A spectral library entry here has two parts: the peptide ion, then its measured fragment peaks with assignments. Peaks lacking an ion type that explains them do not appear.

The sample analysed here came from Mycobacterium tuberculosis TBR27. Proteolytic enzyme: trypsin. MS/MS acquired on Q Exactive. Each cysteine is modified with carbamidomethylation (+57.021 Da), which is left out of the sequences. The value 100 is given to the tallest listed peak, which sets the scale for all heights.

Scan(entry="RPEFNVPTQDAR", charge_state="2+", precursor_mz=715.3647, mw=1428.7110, mass_to_charge=np.array([120.081, 157.108, 158.092, 175.119, 229.129, 237.134, 246.156, 254.162, 361.184, 383.206, 442.193, 644.316, 670.320, 706.356, 706.853, 707.352, 743.382, 786.409, 900.455, 923.484, 1047.524, 1069.552, 1167.547, 1168.545, 1169.533, 1176.572, 1184.570, 1256.601, 1273.608, 1274.632]), ab=np.array([5.8, 6.7, 4.6, 13.8, 4.4, 1.1, 100.0, 6.0, 1.0, 3.1, 3.8, 4.4, 1.4, 7.5, 23.6, 27.5, 8.1, 1.4, 3.8, 1.3, 3.8, 1.4, 10.3, 10.4, 1.8, 3.0, 43.5, 1.9, 8.5, 6.0]), ann=["F immonium", "y(1)-H2O", "y(1)-NH3", "y(1)", "y(2)-NH3", "b(2)-NH3", "y(2)", "b(2)", "y(3)", "b(3)", "PTQD internal", "b(5)", "y(6)-NH3", "p-H2O²⁺", "p-NH3²⁺", "p-NH3²⁺+i", "b(6)", "y(7)", "y(8)", "b(8)-H2O", "y(9)", "b(9)", "b(10)-NH3", "b(10)-NH3+i", "b(10)-NH3+2i", "y(10)", "b(10)", "y(11)-NH3", "y(11)", "y(11)+i"])
Estimated confidence: 99%